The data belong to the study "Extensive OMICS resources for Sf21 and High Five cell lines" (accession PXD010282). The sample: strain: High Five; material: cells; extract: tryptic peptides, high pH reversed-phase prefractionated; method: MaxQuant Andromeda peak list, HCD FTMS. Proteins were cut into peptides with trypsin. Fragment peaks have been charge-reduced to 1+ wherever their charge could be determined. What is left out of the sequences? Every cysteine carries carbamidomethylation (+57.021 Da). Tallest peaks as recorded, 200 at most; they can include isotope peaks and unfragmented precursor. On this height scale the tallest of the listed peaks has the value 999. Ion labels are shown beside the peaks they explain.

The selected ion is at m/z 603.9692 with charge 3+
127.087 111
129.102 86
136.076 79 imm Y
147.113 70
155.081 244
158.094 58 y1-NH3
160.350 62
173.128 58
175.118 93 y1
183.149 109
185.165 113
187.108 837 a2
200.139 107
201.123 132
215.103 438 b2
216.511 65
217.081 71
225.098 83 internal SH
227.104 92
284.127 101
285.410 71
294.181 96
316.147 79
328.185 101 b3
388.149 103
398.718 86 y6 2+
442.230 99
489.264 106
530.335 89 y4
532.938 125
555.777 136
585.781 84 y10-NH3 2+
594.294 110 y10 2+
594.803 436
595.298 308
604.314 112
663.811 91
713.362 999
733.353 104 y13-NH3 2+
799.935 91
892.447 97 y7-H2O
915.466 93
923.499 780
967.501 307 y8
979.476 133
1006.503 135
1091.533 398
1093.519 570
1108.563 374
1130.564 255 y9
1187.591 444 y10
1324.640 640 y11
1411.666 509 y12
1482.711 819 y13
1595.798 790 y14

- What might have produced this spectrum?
  DVIASHGYGNHEELIR
Certainty: 0.99

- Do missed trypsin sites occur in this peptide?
  None were missed.

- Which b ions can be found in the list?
  b2 and b3.